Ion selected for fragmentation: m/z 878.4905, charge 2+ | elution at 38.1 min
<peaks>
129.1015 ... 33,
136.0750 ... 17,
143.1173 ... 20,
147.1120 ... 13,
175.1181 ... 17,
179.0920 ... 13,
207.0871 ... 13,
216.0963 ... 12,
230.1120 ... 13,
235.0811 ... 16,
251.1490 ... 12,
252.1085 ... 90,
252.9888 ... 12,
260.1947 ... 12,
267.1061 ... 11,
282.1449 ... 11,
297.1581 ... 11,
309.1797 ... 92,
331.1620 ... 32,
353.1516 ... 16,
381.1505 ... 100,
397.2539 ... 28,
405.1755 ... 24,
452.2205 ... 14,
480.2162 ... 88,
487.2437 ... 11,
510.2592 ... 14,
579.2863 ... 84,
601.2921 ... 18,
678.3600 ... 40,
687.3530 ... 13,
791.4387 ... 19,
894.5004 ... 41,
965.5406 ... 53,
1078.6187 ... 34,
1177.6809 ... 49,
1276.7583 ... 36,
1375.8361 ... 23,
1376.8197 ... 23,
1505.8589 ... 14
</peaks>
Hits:
1. [Carbamidomethyl]-GHEVVVIAPEASIHIK: 0.65
2. GH[Carbamidomethyl]EVVVIAPEASIHIK: 0.05
The peaks do not settle the modification site.
Observed mass: 1754.966 Da
Peak annotations, taking the likeliest candidate: 147.1120: y1 | 260.1947: y2 | 397.2539: y3 | 894.5004: y8 | 965.5406: y9 | 1078.6187: y10 | 1177.6809: y11 | 1276.7583: y12 | 1375.8361: y13 | 252.1085: b2 | 381.1505: b3 | 480.2162: b4 | 579.2863: b5 | 678.3600: b6 | 791.4387: b7 | 129.1015: y1-H2O | 353.1516: a3 | 452.2205: a4 | 251.1490: int IH | 267.1061: int HE

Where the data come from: Experimental condition: genotype: wild type; material: liver. The protease used was trypsin. Fragmentation: HCD.